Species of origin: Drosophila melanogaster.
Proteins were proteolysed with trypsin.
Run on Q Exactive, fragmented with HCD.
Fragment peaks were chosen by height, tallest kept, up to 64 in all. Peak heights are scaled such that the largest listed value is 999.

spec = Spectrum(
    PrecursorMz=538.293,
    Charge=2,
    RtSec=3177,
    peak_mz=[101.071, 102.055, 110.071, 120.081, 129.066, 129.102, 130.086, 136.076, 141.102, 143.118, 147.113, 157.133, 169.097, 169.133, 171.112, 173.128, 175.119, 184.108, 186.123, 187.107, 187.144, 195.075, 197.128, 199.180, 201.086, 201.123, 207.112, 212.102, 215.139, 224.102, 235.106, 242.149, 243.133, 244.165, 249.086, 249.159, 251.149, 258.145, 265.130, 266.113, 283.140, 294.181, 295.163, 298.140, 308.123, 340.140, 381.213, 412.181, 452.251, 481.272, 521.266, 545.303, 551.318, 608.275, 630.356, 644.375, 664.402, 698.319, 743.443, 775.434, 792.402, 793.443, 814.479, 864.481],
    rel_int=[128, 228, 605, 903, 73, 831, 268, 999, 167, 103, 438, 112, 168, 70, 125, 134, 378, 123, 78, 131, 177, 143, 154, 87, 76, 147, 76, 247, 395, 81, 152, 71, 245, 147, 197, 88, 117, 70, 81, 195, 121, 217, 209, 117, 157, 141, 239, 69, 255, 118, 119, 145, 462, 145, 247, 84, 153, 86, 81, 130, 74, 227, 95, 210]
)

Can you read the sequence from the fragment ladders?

The neutral mass calculated from the precursor m/z 538.293 and charge 2+ is 1074.571 Da.

y ladder from the C-terminus, baseline water + proton = 19.018:
y1 147.113: +128.095 = K
y2 294.181: +147.068 = F
y3 381.213: +87.032 = S
y4 452.251: +71.038 = A
y5 551.318: +99.067 = V
y6 664.402: +113.084 = L/I
y7 793.443: +129.041 = E
y8 864.481: +71.038 = A
From: last y ion; to: whole peptide (MH+); difference: 211.10 = possibly N + P

b ions in order from the N-terminus, measured from a proton (1.007):
b2 212.102: +211.095 = possibly N + P
b3 283.140: +71.038 = A
b4 412.181: +129.041 = E

Combined: {211.095}AELVASFK. These steps give only the mass of each gap. Each L may be isoleucine.

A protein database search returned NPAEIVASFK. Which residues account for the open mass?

The gap of 211.095 is NP, calculated 211.096.
Its calculated mass is 1074.571 Da, and the precursor gives 1074.571.

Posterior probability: 99%
Peak annotations: 102.06 [imm. E], 120.08 [imm. F], 129.10 [y1-H2O], 130.09 [y1-NH3], 147.11 [y1], 184.11 [a2], 195.08 [b2-NH3], 212.10 [b2], 258.15 [internal VAS], 265.13 [b3-H2O], 266.11 [b3-NH3], 283.14 [b3], 294.18 [y2], 298.14 [internal PAE], 381.21 [y3], 412.18 [b4], 452.25 [y4], 481.27 [y9^2+], 551.32 [y5], 664.40 [y6], 775.43 [y7-H2O], 793.44 [y7], 864.48 [y8]